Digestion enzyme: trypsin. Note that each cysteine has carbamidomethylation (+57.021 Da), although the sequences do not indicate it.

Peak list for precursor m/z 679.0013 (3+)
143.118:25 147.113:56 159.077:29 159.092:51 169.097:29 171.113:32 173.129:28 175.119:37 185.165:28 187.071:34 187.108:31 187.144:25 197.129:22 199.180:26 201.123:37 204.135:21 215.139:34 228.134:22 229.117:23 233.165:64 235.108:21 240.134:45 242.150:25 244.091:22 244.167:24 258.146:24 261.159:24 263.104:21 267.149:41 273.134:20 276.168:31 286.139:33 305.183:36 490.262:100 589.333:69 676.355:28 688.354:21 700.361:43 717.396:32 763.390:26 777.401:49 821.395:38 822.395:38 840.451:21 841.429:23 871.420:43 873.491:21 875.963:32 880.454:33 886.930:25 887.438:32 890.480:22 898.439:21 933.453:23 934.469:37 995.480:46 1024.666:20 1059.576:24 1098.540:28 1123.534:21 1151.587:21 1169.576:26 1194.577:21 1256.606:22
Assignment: AAVENGWLAQDYQVGQTGK (confidence 99%)
Mass error: +0.7 ppm
Share of listed intensity explained: 30%
Backbone bonds with an ion: 11 of 18
Observed mass: 2033.982 Da
Matched peaks:
y1: 147.113
Imm-W: 159.092
y2-17: 187.108
y2: 204.135
b3: 242.150
y3: 305.183
y5: 490.262
y6: 589.333
y7-17: 700.361
y7: 717.396
b8: 841.429
y8: 880.454
y9: 995.480
y10: 1123.534
y11: 1194.577